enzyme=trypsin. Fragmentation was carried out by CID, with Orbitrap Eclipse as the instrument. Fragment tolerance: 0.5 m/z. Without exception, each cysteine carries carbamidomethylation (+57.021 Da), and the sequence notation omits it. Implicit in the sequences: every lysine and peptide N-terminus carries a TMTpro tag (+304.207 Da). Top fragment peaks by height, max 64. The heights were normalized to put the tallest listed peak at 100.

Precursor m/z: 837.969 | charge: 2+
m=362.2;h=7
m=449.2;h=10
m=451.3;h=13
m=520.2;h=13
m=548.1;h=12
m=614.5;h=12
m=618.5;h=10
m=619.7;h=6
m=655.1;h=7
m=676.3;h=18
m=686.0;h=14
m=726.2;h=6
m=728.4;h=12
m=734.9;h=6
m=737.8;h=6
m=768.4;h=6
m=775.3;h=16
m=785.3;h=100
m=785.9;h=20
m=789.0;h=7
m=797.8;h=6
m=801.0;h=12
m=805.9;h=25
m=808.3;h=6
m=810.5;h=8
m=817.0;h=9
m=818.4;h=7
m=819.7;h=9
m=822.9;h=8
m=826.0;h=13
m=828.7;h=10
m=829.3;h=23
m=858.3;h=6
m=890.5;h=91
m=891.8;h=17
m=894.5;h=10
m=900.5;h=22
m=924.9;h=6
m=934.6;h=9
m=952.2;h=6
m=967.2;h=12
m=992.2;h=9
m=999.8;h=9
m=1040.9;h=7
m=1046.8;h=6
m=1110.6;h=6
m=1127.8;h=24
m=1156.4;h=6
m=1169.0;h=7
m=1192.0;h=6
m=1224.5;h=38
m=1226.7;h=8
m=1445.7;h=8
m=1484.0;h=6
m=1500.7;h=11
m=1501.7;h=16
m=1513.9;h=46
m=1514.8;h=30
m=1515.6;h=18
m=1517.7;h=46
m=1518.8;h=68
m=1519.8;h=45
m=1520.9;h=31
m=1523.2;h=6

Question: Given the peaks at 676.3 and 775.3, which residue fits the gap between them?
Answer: The gap is 99.0, which matches valine (V), residue mass 99.1.

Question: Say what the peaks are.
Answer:
y1 +K	451.3
y2 +Y	614.5
y3 +N	728.4
y4 +G	785.3
y5 +D	900.5
y7 +QV	1127.8
y8 +V	1226.7
b1 +G	362.2
b2 +S	449.2
b3 +V	548.1
b4 +Q	676.3
b5 +V	775.3
b6 +D	890.5
b9 +GNY	1224.5
y4-NH3	768.4
y7-NH3	1110.6
a3	520.2

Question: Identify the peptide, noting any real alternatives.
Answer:
- GSVQVDGNYK (99%)

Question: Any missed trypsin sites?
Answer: No missed cleavages.

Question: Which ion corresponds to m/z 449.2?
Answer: At m/z 449.2 the ion is b2, which denotes the first 2 residues (GS), charge 1+.

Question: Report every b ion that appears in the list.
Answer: b1, b2, b3, b4, b5, b6 and b9.

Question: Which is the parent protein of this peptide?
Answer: Cytochrome P450, family 4, subfamily a, polypeptide 32 (Cyp4a32, A2A8T1), residues 205 to 214 (not unique: other genes encoding it, 1).